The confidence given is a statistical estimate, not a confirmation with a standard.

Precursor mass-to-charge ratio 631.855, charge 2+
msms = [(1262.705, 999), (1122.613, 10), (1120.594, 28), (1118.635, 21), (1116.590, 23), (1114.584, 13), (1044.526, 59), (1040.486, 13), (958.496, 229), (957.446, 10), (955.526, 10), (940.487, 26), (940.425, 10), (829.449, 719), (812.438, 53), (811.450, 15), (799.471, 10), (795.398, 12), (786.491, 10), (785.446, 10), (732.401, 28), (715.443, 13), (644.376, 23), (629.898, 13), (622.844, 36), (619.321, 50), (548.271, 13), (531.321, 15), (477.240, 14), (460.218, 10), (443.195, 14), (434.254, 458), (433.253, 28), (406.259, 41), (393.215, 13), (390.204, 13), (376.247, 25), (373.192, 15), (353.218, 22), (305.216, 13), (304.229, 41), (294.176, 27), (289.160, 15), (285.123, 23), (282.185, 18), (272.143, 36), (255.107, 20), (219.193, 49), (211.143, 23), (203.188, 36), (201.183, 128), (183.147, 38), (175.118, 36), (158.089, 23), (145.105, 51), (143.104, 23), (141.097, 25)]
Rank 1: (+304.21)-EPIAASTNR - near certain
Modified residues: an iTRAQ 8-plex tag on the N-terminus | Intensity explained: 43% | Protein match: Spectrin alpha chain, non-erythrocytic 1 (SPTAN1, Q13813) | Position in protein: 804-812
Interpreted peaks:
  829.449 y8
  434.254 b1
  812.438 y8-NH3
  619.321 y6
  406.259 a1
  183.147 internal-PI-CO
  175.118 y1
  622.844 precursor-H2O++
  732.401 y7
  211.143 internal-PI
  353.218 internal-PIAA
  811.450 y8-H2O
  289.160 y2
  477.240 y4
  715.443 b4
  390.204 y3
  548.271 y5
  460.218 y4-NH3

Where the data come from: Sample origin: Homo sapiens. Experimental condition: strain: Calu-3; material: cells. Digest: trypsin. The experiment used TripleTOF 5600 as its mass spectrometer.